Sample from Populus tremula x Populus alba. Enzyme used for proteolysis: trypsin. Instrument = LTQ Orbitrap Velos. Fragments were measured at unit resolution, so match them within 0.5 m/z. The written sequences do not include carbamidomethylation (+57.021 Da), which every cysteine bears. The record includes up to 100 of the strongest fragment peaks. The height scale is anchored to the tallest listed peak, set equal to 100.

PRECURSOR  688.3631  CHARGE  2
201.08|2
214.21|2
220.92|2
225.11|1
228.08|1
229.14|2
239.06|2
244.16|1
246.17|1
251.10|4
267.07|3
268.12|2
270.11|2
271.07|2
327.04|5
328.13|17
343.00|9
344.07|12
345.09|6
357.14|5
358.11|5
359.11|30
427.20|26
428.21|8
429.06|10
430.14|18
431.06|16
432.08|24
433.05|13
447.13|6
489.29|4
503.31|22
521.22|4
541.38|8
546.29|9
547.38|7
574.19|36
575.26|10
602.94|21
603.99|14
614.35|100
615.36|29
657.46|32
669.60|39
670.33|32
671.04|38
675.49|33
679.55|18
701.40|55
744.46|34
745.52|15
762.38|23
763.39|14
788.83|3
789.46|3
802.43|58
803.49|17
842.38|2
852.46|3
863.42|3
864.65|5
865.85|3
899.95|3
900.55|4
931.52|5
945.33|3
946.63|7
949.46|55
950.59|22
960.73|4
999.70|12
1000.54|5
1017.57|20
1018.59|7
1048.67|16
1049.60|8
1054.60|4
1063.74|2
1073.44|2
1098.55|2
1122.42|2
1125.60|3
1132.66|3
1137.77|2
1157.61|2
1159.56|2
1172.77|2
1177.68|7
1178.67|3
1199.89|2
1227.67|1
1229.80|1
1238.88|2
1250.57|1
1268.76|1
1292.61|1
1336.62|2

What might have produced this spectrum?
VVEVFTSPSAPSR (very high)

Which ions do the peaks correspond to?
* 359.11 = y3+
* 430.14 = y4+
* 614.35 = y6+
* 701.40 = y7+
* 802.43 = y8+
* 949.46 = y9+
* 1048.67 = y10+
* 1177.68 = y11+
* 328.13 = b3+
* 427.20 = b4+
* 574.19 = b5+
* 675.49 = b6+
* 762.38 = b7+
* 1017.57 = b10+
* 931.52 = y9-H2O+
* 1159.56 = y11-H2O+
* 744.46 = b7-H2O+
* 546.29 = a5+
* 679.55 = precursor-H2O++
* 428.21 = b4+ iso1
* 575.26 = b5+ iso1
* 615.36 = y6+ iso1
* 745.52 = b7-H2O+ iso1
* 763.39 = b7+ iso1
* 803.49 = y8+ iso1
* 950.59 = y9+ iso1
* 1018.59 = b10+ iso1
* 1049.60 = y10+ iso1
* 1178.67 = y11+ iso1